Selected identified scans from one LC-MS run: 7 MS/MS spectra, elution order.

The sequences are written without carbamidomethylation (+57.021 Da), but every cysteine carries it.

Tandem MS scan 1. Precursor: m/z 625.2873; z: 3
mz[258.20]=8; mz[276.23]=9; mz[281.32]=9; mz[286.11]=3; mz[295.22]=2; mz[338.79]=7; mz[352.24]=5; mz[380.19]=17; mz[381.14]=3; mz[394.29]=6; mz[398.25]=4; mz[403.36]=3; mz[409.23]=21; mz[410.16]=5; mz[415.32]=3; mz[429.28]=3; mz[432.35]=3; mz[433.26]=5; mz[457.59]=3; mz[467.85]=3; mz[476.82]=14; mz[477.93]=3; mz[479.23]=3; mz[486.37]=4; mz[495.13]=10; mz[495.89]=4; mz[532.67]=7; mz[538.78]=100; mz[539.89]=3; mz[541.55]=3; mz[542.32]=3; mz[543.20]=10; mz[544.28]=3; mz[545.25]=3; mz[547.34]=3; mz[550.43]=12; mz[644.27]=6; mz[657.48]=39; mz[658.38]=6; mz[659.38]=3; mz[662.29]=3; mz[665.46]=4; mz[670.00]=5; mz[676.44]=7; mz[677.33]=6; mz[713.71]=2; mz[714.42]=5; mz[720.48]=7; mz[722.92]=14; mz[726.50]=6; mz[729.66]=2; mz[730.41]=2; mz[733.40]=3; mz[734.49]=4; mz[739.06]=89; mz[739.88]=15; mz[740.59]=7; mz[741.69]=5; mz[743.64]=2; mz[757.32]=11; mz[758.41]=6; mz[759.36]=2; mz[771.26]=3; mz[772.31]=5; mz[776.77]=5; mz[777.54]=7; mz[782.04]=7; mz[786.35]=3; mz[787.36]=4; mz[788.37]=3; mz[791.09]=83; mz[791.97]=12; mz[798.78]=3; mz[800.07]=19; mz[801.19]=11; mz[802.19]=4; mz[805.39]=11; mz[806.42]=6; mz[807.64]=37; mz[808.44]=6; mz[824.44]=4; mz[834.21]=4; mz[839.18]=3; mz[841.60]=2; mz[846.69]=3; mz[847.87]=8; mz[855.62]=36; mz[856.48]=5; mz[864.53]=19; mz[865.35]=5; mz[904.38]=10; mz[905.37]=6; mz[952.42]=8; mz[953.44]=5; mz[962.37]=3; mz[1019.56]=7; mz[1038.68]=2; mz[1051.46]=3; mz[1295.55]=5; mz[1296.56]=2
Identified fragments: {"276.23": "y2 +EK", "676.44": "y5 +DRE", "805.39": "y6 +E", "952.42": "y7 +F", "476.82": "y7++", "550.43": "y8++ +F", "739.06": "y11++ +YTL", "807.64": "y12++ +H", "538.78": "y12+++", "398.25": "b3 +EMH", "662.29": "b5 +YT", "800.07": "b12++", "864.53": "b13++ +E", "258.20": "y2-H2O", "380.19": "b3-H2O", "644.27": "b5-H2O", "757.32": "b6-H2O", "904.38": "b7-H2O", "791.09": "b12-H2O++", "855.62": "b13-H2O++", "281.32": "b4++ or y4++", "543.20": "b4-H2O or y4-H2O", "657.48": "y10++ or b10++", "381.14": "b3-H2O isotope", "758.41": "b6-H2O isotope", "806.42": "y6 isotope", "905.37": "b7-H2O isotope", "953.44": "y7 isotope"}
Match: EMHYTLFFEDREEK
Chance of being right: 0.99
Bond coverage: 9 of 13

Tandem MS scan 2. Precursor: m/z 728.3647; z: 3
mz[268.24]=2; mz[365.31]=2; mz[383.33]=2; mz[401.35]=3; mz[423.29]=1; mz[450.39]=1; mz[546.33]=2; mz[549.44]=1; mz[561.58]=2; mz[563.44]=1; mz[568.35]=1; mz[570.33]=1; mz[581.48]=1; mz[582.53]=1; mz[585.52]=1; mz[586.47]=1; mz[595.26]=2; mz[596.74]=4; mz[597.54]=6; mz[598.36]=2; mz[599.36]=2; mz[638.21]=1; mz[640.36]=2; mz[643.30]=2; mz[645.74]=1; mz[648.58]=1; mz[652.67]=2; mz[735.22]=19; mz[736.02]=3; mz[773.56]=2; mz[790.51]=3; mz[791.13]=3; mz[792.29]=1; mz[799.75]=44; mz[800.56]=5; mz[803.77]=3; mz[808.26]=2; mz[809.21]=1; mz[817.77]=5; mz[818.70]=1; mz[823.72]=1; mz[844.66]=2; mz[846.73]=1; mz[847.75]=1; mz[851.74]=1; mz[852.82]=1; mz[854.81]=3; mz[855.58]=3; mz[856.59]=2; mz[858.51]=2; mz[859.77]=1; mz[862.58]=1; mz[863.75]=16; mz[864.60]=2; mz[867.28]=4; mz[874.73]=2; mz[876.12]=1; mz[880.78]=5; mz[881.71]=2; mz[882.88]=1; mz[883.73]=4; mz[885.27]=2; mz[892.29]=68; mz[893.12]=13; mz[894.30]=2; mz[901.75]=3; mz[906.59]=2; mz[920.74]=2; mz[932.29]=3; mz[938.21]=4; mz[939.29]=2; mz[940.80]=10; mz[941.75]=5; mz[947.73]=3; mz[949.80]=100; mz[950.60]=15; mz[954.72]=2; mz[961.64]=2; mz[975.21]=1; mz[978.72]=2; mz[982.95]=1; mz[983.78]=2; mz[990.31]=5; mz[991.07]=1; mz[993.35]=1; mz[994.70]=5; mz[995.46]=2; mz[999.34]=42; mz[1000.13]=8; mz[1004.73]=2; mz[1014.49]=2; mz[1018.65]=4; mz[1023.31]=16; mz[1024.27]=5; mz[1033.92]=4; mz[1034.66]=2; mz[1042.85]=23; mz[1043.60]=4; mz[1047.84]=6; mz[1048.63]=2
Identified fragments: {"561.58": "y10++", "735.22": "y13++ +FEA", "799.75": "y14++ +E", "863.75": "y15++ +Q", "892.29": "y16++ +G", "949.80": "y17++ +D", "999.34": "y18++ +V", "1042.85": "y19++ +S", "940.80": "y17-H2O++ or y17-NH3++"}
Match: VSVDGQEFEATAFVTSPSRR
Chance of being right: 0.99
Bond coverage: 8 of 19

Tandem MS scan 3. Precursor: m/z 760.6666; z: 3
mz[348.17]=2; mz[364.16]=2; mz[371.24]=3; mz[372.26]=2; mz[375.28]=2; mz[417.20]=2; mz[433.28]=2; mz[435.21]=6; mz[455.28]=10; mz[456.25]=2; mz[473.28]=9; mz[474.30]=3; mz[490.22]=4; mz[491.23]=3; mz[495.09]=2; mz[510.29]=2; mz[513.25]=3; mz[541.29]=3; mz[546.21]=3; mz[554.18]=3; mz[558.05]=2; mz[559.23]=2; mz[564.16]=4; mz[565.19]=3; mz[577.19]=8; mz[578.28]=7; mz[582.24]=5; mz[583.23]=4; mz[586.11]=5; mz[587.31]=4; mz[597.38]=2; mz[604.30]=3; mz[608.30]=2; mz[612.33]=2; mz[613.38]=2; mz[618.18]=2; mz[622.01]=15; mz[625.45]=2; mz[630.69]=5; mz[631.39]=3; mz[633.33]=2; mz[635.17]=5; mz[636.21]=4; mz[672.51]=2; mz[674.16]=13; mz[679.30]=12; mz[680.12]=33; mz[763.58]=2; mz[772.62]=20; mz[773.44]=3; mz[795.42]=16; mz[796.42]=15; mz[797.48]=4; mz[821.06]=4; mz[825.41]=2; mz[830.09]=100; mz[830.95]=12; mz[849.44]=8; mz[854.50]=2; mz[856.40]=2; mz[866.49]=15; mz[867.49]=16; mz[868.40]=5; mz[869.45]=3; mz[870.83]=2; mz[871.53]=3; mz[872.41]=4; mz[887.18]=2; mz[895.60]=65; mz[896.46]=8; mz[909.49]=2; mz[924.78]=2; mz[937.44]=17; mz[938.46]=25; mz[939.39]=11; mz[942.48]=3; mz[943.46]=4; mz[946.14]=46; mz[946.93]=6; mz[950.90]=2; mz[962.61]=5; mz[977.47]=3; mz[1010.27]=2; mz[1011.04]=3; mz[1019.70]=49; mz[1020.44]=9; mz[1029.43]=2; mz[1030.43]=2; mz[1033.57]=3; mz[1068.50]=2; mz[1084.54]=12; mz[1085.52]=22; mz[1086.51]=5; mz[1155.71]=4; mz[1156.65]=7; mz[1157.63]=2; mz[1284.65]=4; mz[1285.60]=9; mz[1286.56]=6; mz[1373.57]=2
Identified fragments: {"513.25": "y4", "612.33": "y5 +V", "622.01": "y11++", "679.30": "y12++ +D", "772.62": "y13++ +W", "830.09": "y14++ +D", "895.60": "y15++ +M", "946.14": "y16++ +T", "1019.70": "y17++ +F", "680.12": "y17+++", "674.16": "y17-H2O+++", "473.28": "b4-H2O", "604.30": "b5-H2O", "1020.44": "b8-H2O", "474.30": "b4-H2O isotope"}
Match: EIFTMDWDGANMEQVSNHR
Chance of being right: 0.99
Bond coverage: 9 of 18

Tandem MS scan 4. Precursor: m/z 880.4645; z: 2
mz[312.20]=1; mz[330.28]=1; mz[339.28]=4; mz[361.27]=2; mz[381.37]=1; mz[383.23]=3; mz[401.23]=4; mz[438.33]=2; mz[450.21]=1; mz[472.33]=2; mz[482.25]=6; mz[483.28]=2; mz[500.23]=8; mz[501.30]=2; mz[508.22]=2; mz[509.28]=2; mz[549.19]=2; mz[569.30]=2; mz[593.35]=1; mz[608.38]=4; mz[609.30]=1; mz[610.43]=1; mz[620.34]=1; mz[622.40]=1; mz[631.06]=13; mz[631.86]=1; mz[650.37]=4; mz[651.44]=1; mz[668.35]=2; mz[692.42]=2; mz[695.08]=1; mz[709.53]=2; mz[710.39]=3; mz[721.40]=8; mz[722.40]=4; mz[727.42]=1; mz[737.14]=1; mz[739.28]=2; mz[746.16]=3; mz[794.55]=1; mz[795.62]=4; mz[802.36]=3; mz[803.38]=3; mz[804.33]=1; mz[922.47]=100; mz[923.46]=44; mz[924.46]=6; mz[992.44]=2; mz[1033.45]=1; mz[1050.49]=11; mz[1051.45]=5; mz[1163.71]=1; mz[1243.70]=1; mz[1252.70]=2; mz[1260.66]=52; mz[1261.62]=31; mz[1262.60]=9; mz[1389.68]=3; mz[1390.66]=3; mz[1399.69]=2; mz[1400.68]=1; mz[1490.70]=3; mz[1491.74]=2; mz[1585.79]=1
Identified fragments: {"508.22": "y3 +FWR", "922.47": "y7", "1050.49": "y8 +Q", "1260.66": "y10 +PL", "631.06": "y10++", "1389.68": "y11 +E", "1490.70": "y12 +T", "795.62": "y13++ +V", "500.23": "b5", "710.39": "b7 +PL", "1399.69": "b13", "1585.79": "b14 +W", "482.25": "b5-H2O", "472.33": "a5", "483.28": "b5-H2O isotope", "501.30": "b5 isotope", "923.46": "y7 isotope", "1051.45": "y8 isotope", "1261.62": "y10 isotope", "1390.66": "y11 isotope", "1400.68": "b13 isotope", "1491.74": "y12 isotope"}
Match: VAVTEPLQPGPYFWR
Chance of being right: 0.99
Bond coverage: 9 of 14

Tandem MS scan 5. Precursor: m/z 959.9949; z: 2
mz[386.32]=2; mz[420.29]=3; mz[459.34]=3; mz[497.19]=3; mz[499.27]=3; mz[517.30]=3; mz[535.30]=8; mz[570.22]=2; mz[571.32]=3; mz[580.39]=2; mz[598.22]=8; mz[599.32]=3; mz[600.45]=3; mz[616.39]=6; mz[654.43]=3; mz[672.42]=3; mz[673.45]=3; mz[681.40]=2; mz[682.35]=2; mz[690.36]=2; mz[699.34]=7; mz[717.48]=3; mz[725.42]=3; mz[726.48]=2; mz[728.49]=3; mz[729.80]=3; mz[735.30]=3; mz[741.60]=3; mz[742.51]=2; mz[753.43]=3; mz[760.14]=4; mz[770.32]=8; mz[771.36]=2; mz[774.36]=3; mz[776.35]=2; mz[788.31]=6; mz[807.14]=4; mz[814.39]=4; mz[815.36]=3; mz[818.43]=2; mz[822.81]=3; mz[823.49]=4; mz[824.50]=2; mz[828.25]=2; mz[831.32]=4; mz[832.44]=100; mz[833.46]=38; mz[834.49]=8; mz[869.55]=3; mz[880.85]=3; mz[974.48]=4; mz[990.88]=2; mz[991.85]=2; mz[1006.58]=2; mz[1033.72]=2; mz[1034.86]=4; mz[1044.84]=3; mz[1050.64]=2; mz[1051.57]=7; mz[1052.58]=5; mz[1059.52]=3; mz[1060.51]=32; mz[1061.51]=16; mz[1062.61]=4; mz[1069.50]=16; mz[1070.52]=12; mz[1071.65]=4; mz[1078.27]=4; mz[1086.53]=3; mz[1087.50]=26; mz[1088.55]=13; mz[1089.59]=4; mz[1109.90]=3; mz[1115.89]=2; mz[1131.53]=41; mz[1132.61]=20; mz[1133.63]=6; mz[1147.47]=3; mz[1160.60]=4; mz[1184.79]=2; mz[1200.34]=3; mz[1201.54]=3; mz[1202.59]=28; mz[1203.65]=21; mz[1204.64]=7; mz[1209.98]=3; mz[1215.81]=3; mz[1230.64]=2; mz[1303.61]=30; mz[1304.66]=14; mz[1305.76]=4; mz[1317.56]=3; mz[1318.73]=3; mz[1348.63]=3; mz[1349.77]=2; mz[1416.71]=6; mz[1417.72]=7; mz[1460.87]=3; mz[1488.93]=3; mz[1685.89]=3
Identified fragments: {"420.29": "y3 +WSK", "535.30": "y4 +D", "735.30": "y6 +SL", "832.44": "y7 +P", "1060.51": "y9 +DI", "1131.53": "y10 +A", "1202.59": "y11 +A", "1303.61": "y12 +T", "1416.71": "y13 +L", "616.39": "b7", "788.31": "b9 +TA", "974.48": "b11 +AD", "1087.50": "b12 +I", "1685.89": "b17", "517.30": "y4-H2O", "814.39": "y7-H2O", "598.22": "b7-H2O", "699.34": "b8-H2O", "770.32": "b9-H2O", "1069.50": "b12-H2O", "1059.52": "a12", "771.36": "b9-H2O isotope", "833.46": "y7 isotope", "1061.51": "y9 isotope", "1070.52": "b12-H2O isotope", "1088.55": "b12 isotope", "1132.61": "y10 isotope", "1203.65": "y11 isotope", "1304.66": "y12 isotope"}
Match: VTSGSALTAADIPSLDWSK
Chance of being right: 0.99
Bond coverage: 11 of 18

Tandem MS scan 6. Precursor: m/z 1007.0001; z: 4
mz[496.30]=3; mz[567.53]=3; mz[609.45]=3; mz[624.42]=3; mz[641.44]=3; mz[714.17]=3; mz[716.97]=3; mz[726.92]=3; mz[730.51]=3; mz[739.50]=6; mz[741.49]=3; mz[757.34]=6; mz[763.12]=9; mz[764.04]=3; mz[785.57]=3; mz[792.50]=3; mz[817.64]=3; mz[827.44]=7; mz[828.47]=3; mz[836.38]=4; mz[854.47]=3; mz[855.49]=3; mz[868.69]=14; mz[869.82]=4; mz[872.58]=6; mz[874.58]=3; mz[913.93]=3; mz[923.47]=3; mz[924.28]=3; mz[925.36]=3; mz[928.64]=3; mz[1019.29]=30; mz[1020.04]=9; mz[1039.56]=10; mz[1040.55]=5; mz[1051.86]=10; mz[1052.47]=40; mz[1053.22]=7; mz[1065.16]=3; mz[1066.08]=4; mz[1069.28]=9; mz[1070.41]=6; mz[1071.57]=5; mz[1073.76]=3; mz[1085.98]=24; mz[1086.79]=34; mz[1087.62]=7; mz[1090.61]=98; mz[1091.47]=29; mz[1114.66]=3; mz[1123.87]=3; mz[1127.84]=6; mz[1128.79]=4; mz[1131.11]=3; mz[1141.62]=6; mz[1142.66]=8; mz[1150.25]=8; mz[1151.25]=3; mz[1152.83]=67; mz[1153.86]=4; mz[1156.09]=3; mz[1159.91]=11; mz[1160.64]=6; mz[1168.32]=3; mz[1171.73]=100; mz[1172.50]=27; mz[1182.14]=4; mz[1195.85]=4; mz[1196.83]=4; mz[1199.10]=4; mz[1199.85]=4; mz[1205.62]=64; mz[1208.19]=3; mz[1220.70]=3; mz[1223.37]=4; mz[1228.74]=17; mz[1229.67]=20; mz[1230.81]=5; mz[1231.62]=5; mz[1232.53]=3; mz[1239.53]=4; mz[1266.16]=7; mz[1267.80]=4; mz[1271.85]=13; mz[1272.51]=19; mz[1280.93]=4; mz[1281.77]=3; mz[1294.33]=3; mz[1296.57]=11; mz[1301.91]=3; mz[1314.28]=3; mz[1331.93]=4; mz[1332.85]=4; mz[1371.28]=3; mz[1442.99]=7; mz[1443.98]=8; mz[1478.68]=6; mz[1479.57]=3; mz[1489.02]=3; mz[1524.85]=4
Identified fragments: {"609.45": "y5", "827.44": "y7 +FA", "1039.56": "y9 +PD", "1524.85": "y13", "763.12": "y13++", "868.69": "y15++ +PN", "1085.98": "y19++", "1159.91": "y20++ +M[Oxidation]", "1019.29": "y27+++", "1051.86": "y28+++ +V", "1090.61": "y29+++ +D", "1271.85": "y34+++", "757.34": "b7", "1141.62": "b11", "828.47": "y7 isotope", "1040.55": "y9 isotope"}
Match: VLEATGWDVVAPANFHM[Oxidation]PPLKPNPCVEPDFAISDFK
Chance of being right: 0.99
Bond coverage: 12 of 35

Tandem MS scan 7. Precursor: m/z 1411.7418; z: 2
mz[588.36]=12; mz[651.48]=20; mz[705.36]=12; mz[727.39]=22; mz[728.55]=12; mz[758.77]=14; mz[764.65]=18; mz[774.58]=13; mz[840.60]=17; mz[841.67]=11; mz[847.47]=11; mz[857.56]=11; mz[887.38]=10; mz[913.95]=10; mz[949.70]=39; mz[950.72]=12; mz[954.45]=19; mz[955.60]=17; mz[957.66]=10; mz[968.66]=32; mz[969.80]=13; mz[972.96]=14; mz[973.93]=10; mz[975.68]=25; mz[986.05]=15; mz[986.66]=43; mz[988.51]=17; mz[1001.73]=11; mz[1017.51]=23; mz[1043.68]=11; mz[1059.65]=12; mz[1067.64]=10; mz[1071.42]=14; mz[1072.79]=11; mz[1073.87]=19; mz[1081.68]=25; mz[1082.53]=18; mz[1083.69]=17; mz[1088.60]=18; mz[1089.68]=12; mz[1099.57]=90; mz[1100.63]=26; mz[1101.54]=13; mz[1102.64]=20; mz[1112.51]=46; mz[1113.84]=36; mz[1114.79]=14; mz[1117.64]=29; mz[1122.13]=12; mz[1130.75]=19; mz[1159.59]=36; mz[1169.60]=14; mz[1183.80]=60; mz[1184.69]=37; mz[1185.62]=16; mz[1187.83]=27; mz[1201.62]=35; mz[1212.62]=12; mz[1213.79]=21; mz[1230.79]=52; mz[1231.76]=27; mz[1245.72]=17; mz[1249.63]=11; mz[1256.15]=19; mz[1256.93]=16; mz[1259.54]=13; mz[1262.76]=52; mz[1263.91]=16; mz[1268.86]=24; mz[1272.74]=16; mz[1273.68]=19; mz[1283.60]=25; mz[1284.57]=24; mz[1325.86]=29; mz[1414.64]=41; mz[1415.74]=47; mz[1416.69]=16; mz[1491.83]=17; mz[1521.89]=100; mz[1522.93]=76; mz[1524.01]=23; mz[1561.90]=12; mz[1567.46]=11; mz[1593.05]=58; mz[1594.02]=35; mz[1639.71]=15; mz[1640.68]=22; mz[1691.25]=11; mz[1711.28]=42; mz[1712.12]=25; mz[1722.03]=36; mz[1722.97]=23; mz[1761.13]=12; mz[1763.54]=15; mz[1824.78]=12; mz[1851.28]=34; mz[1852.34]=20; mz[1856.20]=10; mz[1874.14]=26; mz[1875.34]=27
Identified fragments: {"651.48": "y5", "764.65": "y6 +L", "949.70": "y8 +GQ", "1112.51": "y9 +Y", "1183.80": "y10 +A", "1521.89": "y13 +LPQ", "1593.05": "y14 +A", "1722.03": "y15 +E", "1851.28": "y16 +E", "1099.57": "y19++ +M[Oxidation]SL", "1230.79": "b13", "1414.64": "b15 +AL", "1874.14": "b19", "950.72": "y8 isotope", "1184.69": "y10 isotope", "1231.76": "b13 isotope", "1522.93": "y13 isotope", "1594.02": "y14 isotope", "1722.97": "y15 isotope", "1852.34": "y16 isotope"}
Match: IAAAAAGVM[Oxidation]SLEEALPQAYGQLVEIYK
Chance of being right: 0.99
Bond coverage: 11 of 26

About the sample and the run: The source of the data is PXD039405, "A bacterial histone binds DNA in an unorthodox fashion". Sample details: organism: Bdellovibrio bacteriovorus; material: cells; extract: sucrose gradient top fraction (soluble cytosolic proteins); method: LTQ Orbitrap Velos, CID, 120 min stepped gradient. Digestion protease: trypsin. The fragments were produced by CID. Expect fragment mass errors of up to 0.5 m/z.